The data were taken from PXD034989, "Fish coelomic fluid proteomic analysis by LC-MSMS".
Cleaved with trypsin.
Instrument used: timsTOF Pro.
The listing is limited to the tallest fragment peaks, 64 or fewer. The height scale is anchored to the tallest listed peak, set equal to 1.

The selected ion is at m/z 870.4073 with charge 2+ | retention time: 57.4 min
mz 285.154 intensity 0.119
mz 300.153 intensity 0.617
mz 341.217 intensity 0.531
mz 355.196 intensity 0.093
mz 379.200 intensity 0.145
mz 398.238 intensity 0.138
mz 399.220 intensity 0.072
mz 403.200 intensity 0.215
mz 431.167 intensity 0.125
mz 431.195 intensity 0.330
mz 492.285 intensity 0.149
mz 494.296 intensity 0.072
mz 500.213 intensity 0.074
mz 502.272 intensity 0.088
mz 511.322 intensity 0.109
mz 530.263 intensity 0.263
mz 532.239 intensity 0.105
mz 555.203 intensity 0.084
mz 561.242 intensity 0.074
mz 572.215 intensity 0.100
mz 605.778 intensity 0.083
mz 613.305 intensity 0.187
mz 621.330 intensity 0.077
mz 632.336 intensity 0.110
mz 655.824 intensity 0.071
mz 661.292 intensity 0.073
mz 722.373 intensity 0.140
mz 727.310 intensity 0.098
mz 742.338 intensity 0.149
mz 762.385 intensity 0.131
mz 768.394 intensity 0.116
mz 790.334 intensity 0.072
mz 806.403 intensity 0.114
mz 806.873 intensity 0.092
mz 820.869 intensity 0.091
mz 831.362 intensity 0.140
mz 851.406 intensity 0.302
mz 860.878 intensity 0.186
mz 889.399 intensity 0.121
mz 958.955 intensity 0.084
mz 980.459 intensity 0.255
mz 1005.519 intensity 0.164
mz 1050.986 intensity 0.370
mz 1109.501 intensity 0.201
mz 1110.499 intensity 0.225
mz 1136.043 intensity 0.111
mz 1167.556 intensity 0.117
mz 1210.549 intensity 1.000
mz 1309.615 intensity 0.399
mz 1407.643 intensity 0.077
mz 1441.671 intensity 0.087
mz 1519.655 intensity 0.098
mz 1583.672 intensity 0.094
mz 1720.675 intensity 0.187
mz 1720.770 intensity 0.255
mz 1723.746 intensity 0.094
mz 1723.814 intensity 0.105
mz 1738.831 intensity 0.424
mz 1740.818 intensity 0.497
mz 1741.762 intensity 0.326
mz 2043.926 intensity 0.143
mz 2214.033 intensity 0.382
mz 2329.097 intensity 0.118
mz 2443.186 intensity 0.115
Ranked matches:
#1 VEAMVTEEETEITMK	near certain
Mods: none
Elemental formula: C72H122N16O29S2
Calculated monoisotopic mass: 1738.8005 Da
Error: -0.3 ppm
Order not fixed by the main ion series: E2-A3, T13-K15
Peak labels: 300.15 b3; 379.20 y3; 403.20 a4; 431.20 b4; 492.29 y4; 502.27 a5; 530.26 b5; 605.78 y10++; 613.31 b6-H2O; 621.33 y5; 722.37 y6; 742.34 b7-H2O; 820.87 y14++; 889.40 b8; 980.46 y8; 1109.50 y9; 1110.50 y9 M+1; 1210.55 y10; 1309.62 y11